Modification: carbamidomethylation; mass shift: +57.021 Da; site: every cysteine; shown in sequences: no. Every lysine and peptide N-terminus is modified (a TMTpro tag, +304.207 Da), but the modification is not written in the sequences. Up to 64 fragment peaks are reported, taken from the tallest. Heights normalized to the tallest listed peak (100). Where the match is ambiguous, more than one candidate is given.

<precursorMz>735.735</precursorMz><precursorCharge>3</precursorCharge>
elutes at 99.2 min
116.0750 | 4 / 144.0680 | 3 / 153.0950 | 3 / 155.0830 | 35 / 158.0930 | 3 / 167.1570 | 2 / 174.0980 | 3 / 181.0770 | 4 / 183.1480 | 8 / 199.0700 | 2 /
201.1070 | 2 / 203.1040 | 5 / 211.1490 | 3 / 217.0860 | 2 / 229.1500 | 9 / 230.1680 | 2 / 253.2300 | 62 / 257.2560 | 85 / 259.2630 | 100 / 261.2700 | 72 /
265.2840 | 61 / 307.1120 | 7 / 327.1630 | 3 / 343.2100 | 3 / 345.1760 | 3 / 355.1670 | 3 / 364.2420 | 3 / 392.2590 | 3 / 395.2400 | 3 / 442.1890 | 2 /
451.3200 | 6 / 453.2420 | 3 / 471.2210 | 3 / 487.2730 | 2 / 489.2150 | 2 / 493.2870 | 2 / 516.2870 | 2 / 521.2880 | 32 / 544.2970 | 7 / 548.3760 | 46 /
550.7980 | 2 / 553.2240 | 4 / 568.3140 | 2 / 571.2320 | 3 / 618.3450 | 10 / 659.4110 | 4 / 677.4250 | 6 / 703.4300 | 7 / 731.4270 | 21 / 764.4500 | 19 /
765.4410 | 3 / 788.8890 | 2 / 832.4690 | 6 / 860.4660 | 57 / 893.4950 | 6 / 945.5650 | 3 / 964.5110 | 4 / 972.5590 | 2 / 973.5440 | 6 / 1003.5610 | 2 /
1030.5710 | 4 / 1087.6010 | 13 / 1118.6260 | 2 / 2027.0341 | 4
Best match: SEPLELGGPGAESEPK (very strong)
Modifications: only the fixed ones; Molecular formula: C84[13C]14H159N19[15N]4O33; Theoretical neutral mass: 2204.1822 Da; Backbone bonds with an ion: 13 of 15; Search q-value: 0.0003
Assignments: 860.4660 b(5), 548.3760 y(2), 521.2880 b(2), 731.4270 b(4), 764.4500 y(4), 1087.6010 b(8), 618.3450 b(3), 703.4300 a(4), 893.4950 y(5), 832.4690 a(5), 677.4250 y(3), 973.5440 b(6), 451.3200 y(1), 1030.5710 b(7), 659.4110 y(3)-H2O, 964.5110 y(6), 945.5650 a(6), 493.2870 a(2), 550.7980 y(8)-H2O(2+)

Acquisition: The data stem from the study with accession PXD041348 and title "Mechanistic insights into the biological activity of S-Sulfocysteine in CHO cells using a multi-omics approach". The origin of the sample is Cricetulus griseus. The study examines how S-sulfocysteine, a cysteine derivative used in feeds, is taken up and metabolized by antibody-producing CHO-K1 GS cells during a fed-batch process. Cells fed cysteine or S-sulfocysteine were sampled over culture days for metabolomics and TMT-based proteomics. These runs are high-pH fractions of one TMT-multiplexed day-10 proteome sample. The sample: run type: fraction series; strain: CHO-K1 GS; material: cells; extract: tryptic peptides, high pH reversed-phase fraction; fraction: fraction 1. The digest was prepared with trypsin. Tandem mass spectra were obtained on timsTOF Pro.